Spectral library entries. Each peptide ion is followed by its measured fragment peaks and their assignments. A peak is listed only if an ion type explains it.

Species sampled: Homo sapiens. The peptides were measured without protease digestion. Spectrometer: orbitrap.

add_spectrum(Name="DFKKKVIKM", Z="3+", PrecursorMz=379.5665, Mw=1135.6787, ms2=[(1136.687, 60, "precursor"), (1021.658, 85, "y8"), (987.635, 16, "b8"), (874.589, 38, "y7"), (532.361, 14, "int(FKKK)"), (469.350, 7, "int(KKVI)"), (391.239, 9, "y3"), (278.153, 16, "y2"), (235.108, 38, "a2"), (150.059, 27, "y1"), (120.081, 79, "F immonium"), (104.053, 47, "M immonium"), (86.097, 100, "L/I immonium"), (84.082, 33, "K-NH3 immonium")])
Confidence in the match: confident

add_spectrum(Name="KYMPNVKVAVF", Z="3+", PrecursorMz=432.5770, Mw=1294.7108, ms2=[(1031.576, 2, "b9"), (861.463, 5, "b7"), (733.370, 10, "b6"), (609.372, 5, "int(PNVKVA)"), (516.290, 2, "b9++"), (480.769, 2, "b8++"), (471.768, 3, "b8-H2O++"), (442.212, 2, "int(MPNV)"), (423.207, 12, "b3"), (405.197, 8, "b3-H2O"), (398.277, 7, "int(VKVA)"), (311.172, 7, "int(PNV)"), (292.166, 3, "b2"), (275.138, 1, "b2-NH3"), (274.156, 1, "b2-H2O"), (212.104, 6, "b3++"), (171.113, 5, "int(VA)"), (166.087, 68, "y1"), (143.118, 10, "int(VA-CO)"), (136.076, 1, "Y immonium"), (120.081, 100, "F immonium"), (104.053, 2, "M immonium"), (101.108, 1, "a1")])
Confidence in the match: confident

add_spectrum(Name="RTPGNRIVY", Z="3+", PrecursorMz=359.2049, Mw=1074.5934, ms2=[(894.526, 39, "b8"), (866.532, 68, "a8"), (795.459, 36, "b7"), (767.464, 12, "a7"), (682.374, 100, "b6"), (664.377, 2, "y5"), (550.334, 1, "y4"), (389.229, 2, "b7-H2O++"), (258.156, 5, "b2"), (182.081, 28, "y1"), (136.076, 29, "Y immonium"), (86.097, 4, "L/I immonium")])
Confidence in the match: confident